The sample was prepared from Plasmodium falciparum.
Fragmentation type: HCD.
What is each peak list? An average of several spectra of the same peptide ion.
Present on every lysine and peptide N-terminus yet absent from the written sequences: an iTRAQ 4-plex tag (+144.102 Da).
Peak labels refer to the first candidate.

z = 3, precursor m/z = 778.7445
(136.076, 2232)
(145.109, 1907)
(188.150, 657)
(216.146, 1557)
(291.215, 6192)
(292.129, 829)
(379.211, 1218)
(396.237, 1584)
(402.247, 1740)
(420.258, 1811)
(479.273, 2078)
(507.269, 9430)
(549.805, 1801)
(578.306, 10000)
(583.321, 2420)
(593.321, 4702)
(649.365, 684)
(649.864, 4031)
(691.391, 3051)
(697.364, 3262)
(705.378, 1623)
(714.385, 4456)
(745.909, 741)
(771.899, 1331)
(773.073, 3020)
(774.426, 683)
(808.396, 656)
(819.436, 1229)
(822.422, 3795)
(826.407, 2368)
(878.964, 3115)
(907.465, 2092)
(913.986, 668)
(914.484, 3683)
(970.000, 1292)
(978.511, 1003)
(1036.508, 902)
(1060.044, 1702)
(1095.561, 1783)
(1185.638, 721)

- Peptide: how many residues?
  Residue count: 16.

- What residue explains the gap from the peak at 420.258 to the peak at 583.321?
  The peaks are 163.063 apart, matching tyrosine (Y) with residue mass 163.063.

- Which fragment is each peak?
  291.215 -> y1; 420.258 -> y2; 583.321 -> y3; 697.364 -> y4; 826.407 -> y5; 549.805 -> y6^2; 1185.638 -> y7; 593.321 -> y7^2; 649.864 -> y8^2; 714.385 -> y9^2; 771.899 -> y10^2; 822.422 -> y11^2; 878.964 -> y12^2; 914.484 -> y13^2; 978.511 -> y14^2; 1060.044 -> y15^2; 216.146 -> b1; 379.211 -> b2; 507.269 -> b3; 578.306 -> b4; 691.391 -> b5; 907.465 -> b7; 1036.508 -> b8; 819.436 -> b12^2; 402.247 -> y2-18; 808.396 -> y5-18; 705.378 -> y9-18^2; 970.000 -> y14-17^2; 774.426 -> b6-18; 745.909 -> b11-18^2; 188.150 -> a1; 479.273 -> a3; 773.073 -> precursor-17^3; 292.129 -> YQ internal; 136.076 -> immonium Y; 145.109 -> cleaved tag

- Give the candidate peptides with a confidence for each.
    AYQALTDEISKENYEK (0.99)

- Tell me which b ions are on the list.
  b1, b2, b3, b4, b5, b7, b8 and b12.

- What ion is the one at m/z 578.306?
  m/z 578.306 is labelled b4, which refers to the first 4 residues (AYQA), charge 1+.